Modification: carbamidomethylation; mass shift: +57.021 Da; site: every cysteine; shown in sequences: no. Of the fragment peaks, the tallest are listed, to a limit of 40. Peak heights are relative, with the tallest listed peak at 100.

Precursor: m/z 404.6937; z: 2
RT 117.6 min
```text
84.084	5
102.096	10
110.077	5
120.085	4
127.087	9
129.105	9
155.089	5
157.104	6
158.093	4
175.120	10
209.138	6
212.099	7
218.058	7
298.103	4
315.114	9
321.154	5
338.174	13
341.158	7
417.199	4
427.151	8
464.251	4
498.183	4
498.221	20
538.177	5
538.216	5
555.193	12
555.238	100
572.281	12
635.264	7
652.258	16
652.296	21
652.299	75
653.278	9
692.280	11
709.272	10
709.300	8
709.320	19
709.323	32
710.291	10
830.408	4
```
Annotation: y1 +R = 175.120 | y2 +Y = 338.174 | y3 +C = 498.221 | y4 +G = 555.238 | y5 +P = 652.296 | y6 +G = 709.300 | b2 +VG = 157.104 | y1-NH3 = 158.093 | y2-NH3 = 321.154 | y4-NH3 = 538.216 | y5-NH3 = 635.264 | y6-NH3 = 692.280 | a2 = 129.105 | internal-GC = 218.058 | internal-PGC = 315.114
Assignment: VGPGCYR (99%)
Modifications: only the fixed ones; Theoretical neutral mass: 807.3698 Da; Mass error: +3.8 ppm; Intensity explained: 45%; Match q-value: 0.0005; Source protein: Ig-like domain-containing protein (igsf8.S, A0A974C5E3); Residues: 528-534; Species: Xenopus laevis; Order taken from the database: none

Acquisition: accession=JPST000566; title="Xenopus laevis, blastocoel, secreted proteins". The sample material stems from Xenopus laevis. The protein sample was treated with trypsin for digestion.